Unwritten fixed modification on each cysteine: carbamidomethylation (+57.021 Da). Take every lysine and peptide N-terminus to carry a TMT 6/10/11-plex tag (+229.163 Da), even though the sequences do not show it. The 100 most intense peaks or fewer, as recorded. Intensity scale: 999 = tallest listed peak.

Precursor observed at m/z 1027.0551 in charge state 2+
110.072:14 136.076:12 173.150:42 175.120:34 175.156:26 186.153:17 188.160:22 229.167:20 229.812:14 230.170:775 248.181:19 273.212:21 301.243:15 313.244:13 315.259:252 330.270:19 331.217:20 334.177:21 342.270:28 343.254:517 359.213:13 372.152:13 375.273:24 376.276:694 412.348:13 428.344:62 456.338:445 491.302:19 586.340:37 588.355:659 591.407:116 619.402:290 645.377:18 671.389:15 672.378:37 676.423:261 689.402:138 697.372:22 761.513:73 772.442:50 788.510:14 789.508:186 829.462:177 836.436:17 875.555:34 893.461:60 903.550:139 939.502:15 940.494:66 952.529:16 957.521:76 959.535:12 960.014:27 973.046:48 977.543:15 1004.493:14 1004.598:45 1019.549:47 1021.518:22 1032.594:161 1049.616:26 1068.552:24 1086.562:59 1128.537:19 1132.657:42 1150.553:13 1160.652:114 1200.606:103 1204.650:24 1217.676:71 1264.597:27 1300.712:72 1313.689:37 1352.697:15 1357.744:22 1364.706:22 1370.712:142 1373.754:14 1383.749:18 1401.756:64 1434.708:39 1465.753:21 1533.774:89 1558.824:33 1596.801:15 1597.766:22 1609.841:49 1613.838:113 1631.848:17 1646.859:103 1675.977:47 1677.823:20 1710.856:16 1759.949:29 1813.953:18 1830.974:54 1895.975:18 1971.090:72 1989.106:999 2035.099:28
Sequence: ILYGLNEQGM[Oxidation]TPDK
Assignment confidence: very strong, 99%
Elemental formula: C85[13C]8H151N19[15N]2O28S
Calculated monoisotopic mass: 2052.0967 Da
Precursor mass error: -0.5 ppm
Bonds covered: 13 of 13
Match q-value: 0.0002
Neutral mass: 2052.096 Da
Residues the ladder does not order: none
Fragment matches: imm. Y = 136.076, intact tag = 230.170, a1 = 315.259, int(LYG) = 334.177, b1 = 343.254, int(NEQ) = 372.152, y1 = 376.276, a2 = 428.344, b2 = 456.338, y2 = 491.302, y3 = 588.355, a3 = 591.407, b3 = 619.402, y4-18 = 671.389, y4-17 = 672.378, b4 = 676.423, y4 = 689.402, a5 = 761.513, y5-64 = 772.442, b5 = 789.508, y6-64 = 829.462, y5 = 836.436, a6 = 875.555, y6 = 893.461, b6 = 903.550, y7-64 = 957.521, y7-17 = 1004.493, a7 = 1004.598, y7 = 1021.518, b7 = 1032.594, y8-64 = 1086.562, a8 = 1132.657, y8 = 1150.553, b8 = 1160.652, y9-64 = 1200.606, b9 = 1217.676, y9 = 1264.597, b10-64 = 1300.712, y10-64 = 1313.689, b10 = 1364.706, y11-64 = 1370.712, b11-64 = 1401.756, y11 = 1434.708, b11 = 1465.753, y12-64 = 1533.774, y12 = 1597.766, b13-64 = 1613.838, y13-64 = 1646.859, b13 = 1677.823, y13 = 1710.856

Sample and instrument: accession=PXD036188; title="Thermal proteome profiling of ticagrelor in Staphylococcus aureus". The sample was prepared from Staphylococcus aureus. Proteins were digested with trypsin. Measured on Q Exactive.